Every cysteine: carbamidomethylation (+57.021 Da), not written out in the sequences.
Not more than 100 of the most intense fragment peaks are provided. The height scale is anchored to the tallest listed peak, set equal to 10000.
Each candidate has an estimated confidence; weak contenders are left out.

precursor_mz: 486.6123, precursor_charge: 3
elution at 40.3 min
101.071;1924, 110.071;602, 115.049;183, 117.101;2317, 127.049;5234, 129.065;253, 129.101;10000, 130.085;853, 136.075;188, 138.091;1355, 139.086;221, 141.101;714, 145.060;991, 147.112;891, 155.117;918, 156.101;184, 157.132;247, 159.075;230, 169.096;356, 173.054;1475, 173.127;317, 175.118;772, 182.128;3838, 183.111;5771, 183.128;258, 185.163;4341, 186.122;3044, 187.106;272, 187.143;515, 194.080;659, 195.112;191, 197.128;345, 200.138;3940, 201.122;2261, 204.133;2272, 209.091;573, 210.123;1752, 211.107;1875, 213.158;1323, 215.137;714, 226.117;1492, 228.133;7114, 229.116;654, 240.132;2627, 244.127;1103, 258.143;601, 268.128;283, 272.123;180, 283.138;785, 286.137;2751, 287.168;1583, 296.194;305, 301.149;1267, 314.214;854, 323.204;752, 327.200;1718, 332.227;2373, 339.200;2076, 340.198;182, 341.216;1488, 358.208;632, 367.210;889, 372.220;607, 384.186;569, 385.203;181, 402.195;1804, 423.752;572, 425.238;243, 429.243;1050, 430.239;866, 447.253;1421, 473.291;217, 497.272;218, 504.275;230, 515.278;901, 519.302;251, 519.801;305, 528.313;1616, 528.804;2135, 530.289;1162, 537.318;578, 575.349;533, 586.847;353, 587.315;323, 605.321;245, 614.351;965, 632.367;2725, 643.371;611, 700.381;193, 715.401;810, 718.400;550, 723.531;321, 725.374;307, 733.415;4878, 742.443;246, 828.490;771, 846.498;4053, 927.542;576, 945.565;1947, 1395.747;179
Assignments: imm Q 101.071 | y1-H2O 129.101 | y1-NH3 130.085 | a2 145.060 | y1 147.112 | b2 173.054 | y2-H2O 186.122 | y2-NH3 187.106 | y2 204.133 | a3 258.143 | b3-H2O 268.128 | b3 286.137 | internal-TGK 287.168 | internal-GKD 301.149 | y3-H2O 314.214 | internal-VQV 327.200 | y3 332.227 | internal-LVQ 341.216 | y7-H2O²⁺ 358.208 | y7²⁺ 367.210 | internal-KDK 372.220 | b4 385.203 | internal-TGKD 402.195 | y8²⁺ 423.752 | y4-H2O 429.243 | y4 447.253 | y9²⁺ 473.291 | y10-H2O²⁺ 528.313 | y10-NH3²⁺ 528.804 | y10²⁺ 537.318 | y5 575.349 | y11²⁺ 586.847 | y6-H2O 614.351 | y6 632.367 | y7-H2O 715.401 | y7 733.415 | y8-H2O 828.490 | y8 846.498 | y9 945.565
Assignment: GDLVQVITGKDKGK 0.99
Modifications: none; Theoretical neutral mass: 1456.8249 Da; Error: -6.8 ppm; Share of listed intensity explained: 48%; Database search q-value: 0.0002; Source protein: Large ribosomal subunit protein uL24 (rplX, Q9L0C9); Location: 6-19; Observed mass: 1456.815 Da; Order not fixed by the main ion series: G1-D2

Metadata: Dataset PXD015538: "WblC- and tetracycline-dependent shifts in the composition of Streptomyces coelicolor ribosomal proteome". The sample analysed here came from Streptomyces coelicolor A3(2). Recorded for this sample: strain: A3(2); material: 70S ribosome fraction; genotype: wild type; treatment: untreated. The digesting enzyme was trypsin. These are HCD spectra acquired on Q Exactive.